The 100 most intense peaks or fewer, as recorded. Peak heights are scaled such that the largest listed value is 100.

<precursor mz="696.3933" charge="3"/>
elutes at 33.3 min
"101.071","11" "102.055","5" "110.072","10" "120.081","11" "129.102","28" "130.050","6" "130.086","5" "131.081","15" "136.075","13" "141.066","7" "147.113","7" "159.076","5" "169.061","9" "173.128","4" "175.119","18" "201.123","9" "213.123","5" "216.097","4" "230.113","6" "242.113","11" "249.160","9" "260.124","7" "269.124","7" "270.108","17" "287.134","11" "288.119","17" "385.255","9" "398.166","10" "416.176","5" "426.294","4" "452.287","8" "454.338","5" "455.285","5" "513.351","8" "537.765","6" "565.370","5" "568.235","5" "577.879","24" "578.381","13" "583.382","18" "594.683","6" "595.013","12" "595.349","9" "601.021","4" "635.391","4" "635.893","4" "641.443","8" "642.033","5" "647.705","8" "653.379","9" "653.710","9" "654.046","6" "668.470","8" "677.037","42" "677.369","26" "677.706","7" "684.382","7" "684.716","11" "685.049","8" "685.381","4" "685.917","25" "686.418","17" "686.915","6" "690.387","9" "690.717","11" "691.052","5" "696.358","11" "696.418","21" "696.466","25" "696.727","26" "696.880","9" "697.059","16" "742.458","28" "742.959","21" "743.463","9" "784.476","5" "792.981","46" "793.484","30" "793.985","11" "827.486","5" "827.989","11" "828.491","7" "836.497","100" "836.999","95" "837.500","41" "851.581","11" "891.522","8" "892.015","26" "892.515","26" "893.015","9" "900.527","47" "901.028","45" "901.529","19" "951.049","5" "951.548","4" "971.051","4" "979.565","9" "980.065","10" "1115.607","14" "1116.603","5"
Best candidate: (+42.01)-SGTQSTITDRFPLKKPIR - almost certain
Modified residues: acetylation on the N-terminus
Elemental formula: C92H155N27O28
Theoretical neutral mass: 2086.1535 Da
Mass error: +2.2 ppm
Backbone bonds with an ion: 14 of 17
Protein match: Rho guanine nucleotide exchange factor 12 (ARHGEF12, Q9NZN5)
Protein positions: 2-19
Precursor neutral mass: 2086.158 Da
Identified fragments: 836.497 is y14++; 836.999 is y14++ iso1; 900.527 is y15++; 792.981 is y13++; 901.028 is y15++ iso1; 837.500 is y14++ iso2; 793.484 is y13++ iso1; 742.458 is y12++; 892.015 is y15-NH3++; 892.515 is y15-NH3++ iso1; 685.917 is y11++; 577.879 is y9++; 742.959 is y12++ iso1; 901.529 is y15++ iso2; 175.119 is y1+; 270.108 is b3-H2O+; 686.418 is y11++ iso1; 288.119 is b3+; 578.381 is y9++ iso1; 793.985 is y13++ iso2; 120.081 is F immonium; 851.581 is y7+; 690.717 is p-H2O+++ iso1; 287.134 is int(GTQ); 827.989 is y14-NH3++; 101.071 is Q immonium; 980.065 is y17++ iso1; 398.166 is b4-H2O+; 169.061 is b2-H2O+; 743.463 is y12++ iso2; 653.379 is y17+++; 893.015 is y15-NH3++ iso2; 653.710 is y17+++ iso1; 979.565 is y17++; 690.387 is p-H2O+++; 385.255 is y3+; 641.443 is y5+; 513.351 is y4+; 891.522 is y15-H2O++; 269.124 is int(GTQ-H2O); 828.491 is y14-NH3++ iso1; 260.124 is a3+; 654.046 is y17+++ iso2; 230.113 is int(TQ); 130.050 is b1+; 686.915 is y11++ iso2; 827.486 is y14-H2O++; 102.055 is a1+; 691.052 is p-H2O+++ iso2; 951.049 is y16++; 416.176 is b4+; 784.476 is y13-NH3++; 159.076 is a2+; 426.294 is y7++; 951.548 is y16++ iso1; 635.391 is y10++; 635.893 is y10++ iso1; 216.097 is int(QS); 971.051 is y17-NH3++

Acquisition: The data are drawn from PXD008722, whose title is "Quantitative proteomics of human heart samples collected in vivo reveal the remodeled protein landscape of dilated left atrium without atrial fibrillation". Sampled organism(s): Homo sapiens. Conditions of this sample: material: right atrium biopsy; clinical group: mitral valve regurgitation; fraction: 6. Proteins were proteolysed with trypsin. Instrument: Q Exactive, HCD.